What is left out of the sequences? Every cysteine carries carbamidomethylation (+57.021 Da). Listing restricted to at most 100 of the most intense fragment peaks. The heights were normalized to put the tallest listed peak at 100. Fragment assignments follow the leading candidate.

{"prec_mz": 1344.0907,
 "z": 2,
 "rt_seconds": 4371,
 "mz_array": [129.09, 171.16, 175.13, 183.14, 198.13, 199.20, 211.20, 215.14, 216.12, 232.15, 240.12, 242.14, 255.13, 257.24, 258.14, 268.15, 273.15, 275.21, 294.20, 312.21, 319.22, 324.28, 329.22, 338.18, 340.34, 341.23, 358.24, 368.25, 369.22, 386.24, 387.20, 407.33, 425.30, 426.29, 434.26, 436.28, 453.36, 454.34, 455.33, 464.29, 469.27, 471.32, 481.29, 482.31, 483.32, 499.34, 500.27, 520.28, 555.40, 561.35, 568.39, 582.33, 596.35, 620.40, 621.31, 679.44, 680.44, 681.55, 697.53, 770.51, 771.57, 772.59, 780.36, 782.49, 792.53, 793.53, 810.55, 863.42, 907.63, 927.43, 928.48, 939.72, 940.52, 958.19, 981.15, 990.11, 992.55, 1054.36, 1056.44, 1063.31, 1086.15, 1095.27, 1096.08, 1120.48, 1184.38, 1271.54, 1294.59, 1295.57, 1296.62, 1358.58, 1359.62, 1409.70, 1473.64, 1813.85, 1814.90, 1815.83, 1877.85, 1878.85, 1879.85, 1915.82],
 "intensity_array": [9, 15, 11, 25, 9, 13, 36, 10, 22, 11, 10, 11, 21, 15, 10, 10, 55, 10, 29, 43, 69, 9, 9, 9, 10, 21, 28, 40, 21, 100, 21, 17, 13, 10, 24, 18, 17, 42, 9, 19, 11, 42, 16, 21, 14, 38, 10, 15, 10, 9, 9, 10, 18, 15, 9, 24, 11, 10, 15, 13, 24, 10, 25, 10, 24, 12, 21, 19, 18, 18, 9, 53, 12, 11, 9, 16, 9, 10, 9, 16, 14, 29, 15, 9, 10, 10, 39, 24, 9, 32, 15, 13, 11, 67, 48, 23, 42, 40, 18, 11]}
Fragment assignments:
386.24 → b4
319.22 → y3
939.72 → y16(2+)
1877.85 → y16
471.32 → a5
368.25 → b4-H2O
1878.85 → y16 iso1
499.34 → b5
1358.58 → y11
1095.27 → y19(2+)
358.24 → a4
780.36 → y6
792.53 → b8-H2O
434.26 → y4
482.31 → b5-NH3
810.55 → b8
387.20 → b4 iso1
907.63 → b9
596.35 → b6
927.43 → y7
990.11 → y17(2+)
481.29 → b5-H2O
171.16 → b2
1359.62 → y11 iso1
620.40 → y5
232.15 → y2
1473.64 → y12
175.13 → y1
500.27 → b5 iso1
215.14 → y2-NH3
1271.54 → y10
240.12 → b3-H2O
782.49 → a8
1184.38 → y9
1056.44 → y8
928.48 → y7 iso1
568.39 → a6
Likeliest peptide: IGSQLPLTPSGYDSSQEM(+15.99)CWDSGR (very strong)
Calculated monoisotopic mass: 2686.1639 Da
Matched intensity: 45%
Taxon: Toxoplasma gondii
Measured neutral mass: 2686.167 Da

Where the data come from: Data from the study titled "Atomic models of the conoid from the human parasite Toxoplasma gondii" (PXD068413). Sample source (organism): Toxoplasma gondii. Isolated conoid preparation run on 12% Bis-Tris SDS-PAGE, lanes cut into three sections and pooled, in-gel trypsin digestion; 2 h gradient on C18 CSH nanocolumn, Orbitrap Eclipse OT-IT-HCD. The protease here was trypsin. Recorded on Orbitrap Eclipse. Fragments were measured at unit resolution, so match them within 0.5 m/z.